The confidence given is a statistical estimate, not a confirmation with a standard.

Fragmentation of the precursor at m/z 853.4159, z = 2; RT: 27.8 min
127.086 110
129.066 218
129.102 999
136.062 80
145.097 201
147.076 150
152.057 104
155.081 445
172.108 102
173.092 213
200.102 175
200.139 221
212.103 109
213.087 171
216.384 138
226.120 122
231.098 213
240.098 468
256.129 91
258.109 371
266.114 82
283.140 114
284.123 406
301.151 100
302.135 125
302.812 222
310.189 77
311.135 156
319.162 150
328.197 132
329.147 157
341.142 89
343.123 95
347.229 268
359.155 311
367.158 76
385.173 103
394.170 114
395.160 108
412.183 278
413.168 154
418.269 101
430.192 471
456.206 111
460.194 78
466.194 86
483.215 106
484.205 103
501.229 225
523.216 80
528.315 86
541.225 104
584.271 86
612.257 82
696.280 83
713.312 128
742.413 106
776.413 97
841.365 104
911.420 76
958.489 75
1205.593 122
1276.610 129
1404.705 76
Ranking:
1) ATEQATEQATEQAKLS	fairly confident, 90%
Elemental formula: C69H116N20O30 | Calculated mass: 1704.8166 Da | Backbone bonds with an ion: 7 of 15 | Order not shown by the fragments: A1-T2, T6-A9, T10-Q12, K14-S16
Annotation: 145.097 -> a2 | 155.081 -> b2-H2O | 173.092 -> b2 | 283.140 -> internal QAT-H2O | 284.123 -> b3-H2O | 301.151 -> internal QAT | 302.135 -> b3 | 311.135 -> internal EQA-H2O | 328.197 -> internal QAK | 329.147 -> internal EQA | 347.229 -> y3 | 359.155 -> internal TEQ | 412.183 -> b4-H2O | 413.168 -> b4-NH3 | 418.269 -> y4 | 430.192 -> b4 | 483.215 -> b5-H2O | 484.205 -> b5-NH3 | 501.229 -> b5 | 528.315 -> y5-H2O | 584.271 -> b6-H2O | 713.312 -> b7-H2O | 776.413 -> y7 | 841.365 -> b8-H2O | 958.489 -> y9-NH3 | 1205.593 -> y11 | 1404.705 -> y13

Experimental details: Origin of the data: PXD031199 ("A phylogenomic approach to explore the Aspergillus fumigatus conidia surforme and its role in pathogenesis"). The sample: material: conidial surface peptides (trypsin shaving); medium: potato dextrose agar. Protein digestion was performed with trypsin. Data were collected on Q Exactive HF.